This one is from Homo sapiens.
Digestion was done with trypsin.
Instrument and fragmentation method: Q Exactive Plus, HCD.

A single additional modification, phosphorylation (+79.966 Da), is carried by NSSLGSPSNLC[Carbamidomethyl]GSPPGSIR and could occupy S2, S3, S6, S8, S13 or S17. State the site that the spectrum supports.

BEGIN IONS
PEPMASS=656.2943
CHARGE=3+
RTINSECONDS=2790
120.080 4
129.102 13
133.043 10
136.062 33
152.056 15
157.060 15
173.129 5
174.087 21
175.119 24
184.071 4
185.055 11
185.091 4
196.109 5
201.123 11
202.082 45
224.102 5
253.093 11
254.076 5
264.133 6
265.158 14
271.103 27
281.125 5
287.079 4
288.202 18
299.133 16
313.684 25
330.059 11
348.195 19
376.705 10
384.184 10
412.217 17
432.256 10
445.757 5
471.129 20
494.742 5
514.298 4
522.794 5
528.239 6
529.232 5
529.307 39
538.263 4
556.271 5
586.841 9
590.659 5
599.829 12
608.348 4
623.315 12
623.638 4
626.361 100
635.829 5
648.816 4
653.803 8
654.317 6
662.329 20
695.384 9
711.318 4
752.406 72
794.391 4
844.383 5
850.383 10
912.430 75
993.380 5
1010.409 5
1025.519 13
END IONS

S13 fits y6(2+) at 313.684, y5 at 529.307 and y6 at 626.361; the alternative, S17, fails to. Looking at b9 at 844.383, y8 at 850.383 and y9 at 1010.409, the match is with S13, not with S8. Fits S13, not S6: b9 at 844.383, y8 at 850.383 and y9 at 1010.409. The site is S13, and the peptide is written NSSLGSPSNLC[Carbamidomethyl]GS[Phospho]PPGSIR.

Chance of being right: 99%
Explained peaks:
ion	m/z
y6	626.361
y9-H3PO4	912.430
y8-H3PO4	752.406
b2	202.082
y5	529.307
b3-H2O	271.103
y6(2+)	313.684
y1	175.119
a2	174.087
y13-H3PO4(2+)	662.329
y7-H3PO4(2+)	348.195
y2	288.202
int(PSNL)	412.217
int(PSN)	299.133
y5(2+)	265.158
y10-H3PO4	1025.519
int(SL)	201.123
b2-NH3	185.055
b4-H2O	384.184
y8	850.383
imm(C(cam))	133.043
y4	432.256
y8-H3PO4(2+)	376.705
y7-H3PO4	695.384
b6-H2O	528.239
int(SL-CO)	173.129
int(PSN-H2O)	281.125
b6-NH3	529.232
b9	844.383
y9-NH3	993.380
y9	1010.409
int(SP)	185.091
y6-H2O	608.348
b2-H2O	184.071
y13(2+)	711.318
precursor-H3PO4(3+)	623.638